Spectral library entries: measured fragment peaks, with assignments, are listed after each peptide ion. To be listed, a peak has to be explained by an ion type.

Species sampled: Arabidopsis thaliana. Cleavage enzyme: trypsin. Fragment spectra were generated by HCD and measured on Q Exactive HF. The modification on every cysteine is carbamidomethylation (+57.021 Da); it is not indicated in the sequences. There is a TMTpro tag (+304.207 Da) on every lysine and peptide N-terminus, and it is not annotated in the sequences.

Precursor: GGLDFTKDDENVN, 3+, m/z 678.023
102.055|32.3 [imm(E)]
120.081|94.8 [imm(F)]
305.214|51.1 [intact tag]
419.257|25.5 [b(2)]
532.341|24.5 [b(3)]
647.368|100.0 [b(4)]
664.401|18.2 [b(7)++]
779.421|30.8 [b(9)++]
794.436|20.1 [b(5)]
843.943|15.3 [b(10)++]
900.967|21.3 [b(11)++]
ID confidence: 99%